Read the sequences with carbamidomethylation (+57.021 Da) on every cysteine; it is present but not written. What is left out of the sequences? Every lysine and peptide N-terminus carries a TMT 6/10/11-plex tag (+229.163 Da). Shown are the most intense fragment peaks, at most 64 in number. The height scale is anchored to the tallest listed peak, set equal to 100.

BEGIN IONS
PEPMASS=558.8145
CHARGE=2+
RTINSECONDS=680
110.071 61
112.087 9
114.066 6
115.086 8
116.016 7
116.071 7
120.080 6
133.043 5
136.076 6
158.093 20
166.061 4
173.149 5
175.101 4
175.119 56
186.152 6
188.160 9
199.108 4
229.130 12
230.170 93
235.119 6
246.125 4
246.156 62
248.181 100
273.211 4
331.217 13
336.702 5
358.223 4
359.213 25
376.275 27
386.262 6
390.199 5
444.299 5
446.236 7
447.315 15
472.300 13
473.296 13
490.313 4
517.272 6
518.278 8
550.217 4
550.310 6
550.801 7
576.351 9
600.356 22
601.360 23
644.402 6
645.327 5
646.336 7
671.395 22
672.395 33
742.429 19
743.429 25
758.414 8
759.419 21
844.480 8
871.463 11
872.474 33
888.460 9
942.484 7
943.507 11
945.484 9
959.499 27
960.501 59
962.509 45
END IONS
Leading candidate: ELQAAQ[Deamidated]AR
Certainty: 99%
Mods: deamidation on Q6
Formula: C44[13C]4H82N13[15N]O16
Theoretical neutral mass: 1115.6138 Da
Precursor mass error: +0.6 ppm
Backbone bonds with an ion: 7 of 7
What each peak is: 230.17 is cleaved tag, 246.16 is y2, 175.12 is y1, 359.21 is b1, 671.40 is b4, 600.36 is b3, 158.09 is y1-NH3, 742.43 is b5, 331.22 is a1, 472.30 is b2, 229.13 is y2-NH3, 871.46 is b6, 112.09 is imm R-NH3, 758.41 is y7, 446.24 is y4, 517.27 is y5, 645.33 is y6, 444.30 is a2

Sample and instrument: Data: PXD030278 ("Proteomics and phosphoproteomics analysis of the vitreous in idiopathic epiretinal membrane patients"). This sample is of Homo sapiens origin. Recorded for this sample: material: vitreous humor. Proteolysis was carried out with trypsin. Instrument and fragmentation method: Orbitrap Exploris 480, HCD.